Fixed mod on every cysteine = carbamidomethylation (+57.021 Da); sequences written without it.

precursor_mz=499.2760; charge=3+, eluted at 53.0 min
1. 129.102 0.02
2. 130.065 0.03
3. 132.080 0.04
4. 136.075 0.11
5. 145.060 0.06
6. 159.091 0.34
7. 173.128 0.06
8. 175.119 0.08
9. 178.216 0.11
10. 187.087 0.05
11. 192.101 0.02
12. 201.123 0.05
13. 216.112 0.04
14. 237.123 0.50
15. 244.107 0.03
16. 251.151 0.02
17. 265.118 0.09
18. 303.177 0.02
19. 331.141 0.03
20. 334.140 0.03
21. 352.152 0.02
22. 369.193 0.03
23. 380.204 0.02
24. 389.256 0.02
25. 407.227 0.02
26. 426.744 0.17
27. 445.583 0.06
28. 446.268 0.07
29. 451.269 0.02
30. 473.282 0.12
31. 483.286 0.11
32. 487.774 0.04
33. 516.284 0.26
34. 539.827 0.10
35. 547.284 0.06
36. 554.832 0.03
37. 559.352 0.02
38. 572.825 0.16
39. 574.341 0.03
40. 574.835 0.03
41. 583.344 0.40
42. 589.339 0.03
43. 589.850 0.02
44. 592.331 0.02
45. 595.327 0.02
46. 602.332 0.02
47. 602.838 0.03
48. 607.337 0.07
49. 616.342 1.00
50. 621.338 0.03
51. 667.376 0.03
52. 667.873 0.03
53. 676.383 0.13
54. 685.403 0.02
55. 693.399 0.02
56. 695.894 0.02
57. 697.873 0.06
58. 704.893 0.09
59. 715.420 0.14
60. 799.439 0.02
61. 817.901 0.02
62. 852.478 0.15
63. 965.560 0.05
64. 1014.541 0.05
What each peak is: 175.12: y1 +R, 303.18: y2 +Q, 473.28: y4 +GI, 715.42: y5 +K(gg), 852.48: y6 +H, 426.74: y6 2+, 965.56: y7 +L, 483.29: y7 2+, 539.83: y8 2+ +L, 583.34: y9 2+ +S, 676.38: y10 2+ +W, 704.89: y11 2+ +G, 145.06: b2 +SG, 331.14: b3 +W, 574.34: y9-H2O 2+, 574.84: y9-NH3 2+, 667.38: y10-H2O 2+, 667.87: y10-NH3 2+, 695.89: y11-H2O 2+, 451.27: internal SLLH, 159.09: W immonium
Hits:
1. SGWSLLHK(gg)GIQR | 0.99
PTMs: a diglycine remnant of ubiquitin on K8
Mass error: +0.4 ppm
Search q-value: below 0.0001
Precursor neutral mass: 1494.806 Da
Residues the ladder does not order: G9-I10

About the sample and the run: Species of origin: Homo sapiens. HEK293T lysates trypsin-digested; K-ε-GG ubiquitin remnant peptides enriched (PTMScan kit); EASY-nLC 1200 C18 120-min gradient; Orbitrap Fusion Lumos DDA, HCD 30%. Proteolysis: trypsin. Instrument used: Orbitrap Fusion Lumos. Fragmentation used: HCD.